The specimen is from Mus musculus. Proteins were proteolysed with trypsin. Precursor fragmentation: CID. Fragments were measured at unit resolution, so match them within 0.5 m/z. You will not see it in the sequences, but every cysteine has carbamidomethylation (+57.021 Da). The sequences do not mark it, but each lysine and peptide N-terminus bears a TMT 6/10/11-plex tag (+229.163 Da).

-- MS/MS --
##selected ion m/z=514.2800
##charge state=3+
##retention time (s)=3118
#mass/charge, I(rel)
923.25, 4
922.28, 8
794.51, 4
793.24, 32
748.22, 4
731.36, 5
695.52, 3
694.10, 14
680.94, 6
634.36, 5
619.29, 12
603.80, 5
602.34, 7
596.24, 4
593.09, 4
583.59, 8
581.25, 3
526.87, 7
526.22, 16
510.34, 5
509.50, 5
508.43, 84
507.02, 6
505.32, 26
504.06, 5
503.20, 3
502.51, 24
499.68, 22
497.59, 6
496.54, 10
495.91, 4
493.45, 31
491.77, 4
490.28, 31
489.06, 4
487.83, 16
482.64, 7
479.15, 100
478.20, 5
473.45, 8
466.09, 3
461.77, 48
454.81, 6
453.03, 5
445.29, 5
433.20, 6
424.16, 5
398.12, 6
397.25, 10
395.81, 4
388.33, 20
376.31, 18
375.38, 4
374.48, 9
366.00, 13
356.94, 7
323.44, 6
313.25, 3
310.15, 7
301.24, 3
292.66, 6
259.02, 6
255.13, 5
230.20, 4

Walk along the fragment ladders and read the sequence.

A precursor at m/z 514.2800 with charge 3+ means a neutral mass of 1539.818 Da.

Reading from the C-terminal end, the y series starts at water plus a proton (19.018):
y1 376.31: +357.29 = K(+229.16)
y2 490.28: +113.97 = N
y3 619.29: +129.01 = E
y4 748.22: +128.93 = E
From the final y ion to the full peptide (MH+): 792.61 = a stretch that the mass alone does not identify

Starting from a proton (1.007), the b series reads from the N-terminus:
b 593.09: +592.08 = a stretch that the mass alone does not identify
b 694.10: +101.01 = T
b 793.24: +99.14 = V
b 922.28: +129.04 = E
MH+ - H2O - last b ion: 600.53 = a stretch that the mass alone does not identify

Combined: <592.08>TVEENK. These steps give only the mass of each gap.

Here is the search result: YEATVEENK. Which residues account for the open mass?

The gap of 592.08 is [+229.1629]-YEA, calculated 592.306.
Whole peptide: calculated 1539.819 Da, measured 1539.818.

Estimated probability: 99%
What each peak is: 508.43 = precursor-H2O 3+; 461.77 = b6 2+; 793.24 = b5; 490.28 = y2; 388.33 = b5-H2O 2+; 376.31 = y1; 526.22 = b7 2+; 694.10 = b4; 619.29 = y3; 397.25 = b5 2+; 374.48 = y4 2+; 922.28 = b6; 583.59 = b8 2+; 424.16 = y5 2+; 593.09 = b3; 748.22 = y4; 923.25 = b6 iso1